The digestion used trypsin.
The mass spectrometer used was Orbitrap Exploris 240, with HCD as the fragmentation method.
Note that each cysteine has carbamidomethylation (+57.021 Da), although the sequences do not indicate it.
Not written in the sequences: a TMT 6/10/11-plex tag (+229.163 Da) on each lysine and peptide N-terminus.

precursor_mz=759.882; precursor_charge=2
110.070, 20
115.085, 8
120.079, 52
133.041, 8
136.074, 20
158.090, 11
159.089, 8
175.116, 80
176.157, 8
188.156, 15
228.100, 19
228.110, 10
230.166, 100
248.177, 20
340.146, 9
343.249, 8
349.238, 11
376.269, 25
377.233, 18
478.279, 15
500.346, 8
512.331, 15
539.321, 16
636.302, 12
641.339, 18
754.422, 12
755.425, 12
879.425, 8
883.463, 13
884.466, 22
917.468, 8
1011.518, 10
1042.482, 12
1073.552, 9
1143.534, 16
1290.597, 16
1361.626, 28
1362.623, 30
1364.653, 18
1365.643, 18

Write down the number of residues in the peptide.
The peptide is 10 residues long.

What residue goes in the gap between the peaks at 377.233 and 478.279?
The gap is 101.046, which matches threonine (T), residue mass 101.048.

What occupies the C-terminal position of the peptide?
Arginine (R).

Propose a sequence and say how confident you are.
{"FTYLEQAFDR": "high"}

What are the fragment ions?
{"120.079": "F immonium", "136.074": "Y immonium", "158.090": "y1-NH3", "175.116": "y1", "230.166": "intact tag", "349.238": "a1", "377.233": "b1", "478.279": "b2", "636.302": "y5", "641.339": "b3", "754.422": "b4", "883.463": "b5", "1011.518": "b6"}